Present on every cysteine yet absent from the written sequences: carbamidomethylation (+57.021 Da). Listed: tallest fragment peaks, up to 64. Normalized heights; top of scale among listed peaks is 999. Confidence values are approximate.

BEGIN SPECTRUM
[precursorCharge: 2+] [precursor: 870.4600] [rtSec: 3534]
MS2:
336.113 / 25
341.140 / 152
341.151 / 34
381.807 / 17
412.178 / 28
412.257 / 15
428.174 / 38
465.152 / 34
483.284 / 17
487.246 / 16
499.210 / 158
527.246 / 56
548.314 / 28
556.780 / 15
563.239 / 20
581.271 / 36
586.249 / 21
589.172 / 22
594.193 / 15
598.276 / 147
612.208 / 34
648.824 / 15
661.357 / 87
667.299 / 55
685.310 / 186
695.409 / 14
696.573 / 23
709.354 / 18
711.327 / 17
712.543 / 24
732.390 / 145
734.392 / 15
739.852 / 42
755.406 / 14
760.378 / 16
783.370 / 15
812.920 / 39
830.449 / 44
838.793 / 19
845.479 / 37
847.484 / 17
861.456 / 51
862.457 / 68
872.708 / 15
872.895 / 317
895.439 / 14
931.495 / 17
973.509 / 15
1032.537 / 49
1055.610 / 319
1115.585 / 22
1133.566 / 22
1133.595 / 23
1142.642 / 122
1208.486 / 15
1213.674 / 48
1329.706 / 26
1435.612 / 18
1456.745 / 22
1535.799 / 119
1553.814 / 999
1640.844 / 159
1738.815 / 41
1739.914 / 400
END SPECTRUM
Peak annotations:
* 661.357 = y6
* 732.390 = y7
* 845.479 = y8
* 1055.610 = y10
* 1142.642 = y11
* 1213.674 = y12
* 1456.745 = y14
* 1553.814 = y15
* 1640.844 = y16
* 527.246 = b5
* 598.276 = b6
* 685.310 = b7
* 895.439 = b9
* 1535.799 = y15-H2O
* 667.299 = b7-H2O
* 861.456 = prec-H2O 2+
* 1739.914 = prec
* 341.140 = int PQD
* 412.178 = int PQDA
* 428.174 = int SPQD
* 499.210 = int PQDAS
Candidate sequences:
  VSPQDASPLLANGTLTR (prob. 99%)
Modified residues: none
Explained intensity: 71%
Bonds covered: 9 of 16
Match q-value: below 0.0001
Protein match: Catenin delta 1 (CTNND1, A0ABI0NUK1)
Residues: 46-62
Taxon: Bos taurus
Measured neutral mass: 1738.905 Da

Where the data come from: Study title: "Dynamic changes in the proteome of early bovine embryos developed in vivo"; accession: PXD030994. Organism(s): Bos taurus. The study follows proteome changes across preimplantation development of bovine embryos produced in vivo in superovulated, inseminated donor cows. Pools of embryos at successive stages (8-12 cell, morula, compact morula, blastocyst in these runs) were compared by label-free spectral counting, with pairwise comparisons between consecutive stages. Experimental condition: strain: Holstein (donor dams); material: pooled embryos; setting: developed in vivo; time: blastocyst. The protein sample was treated with trypsin for digestion. Instrument: timsTOF Pro.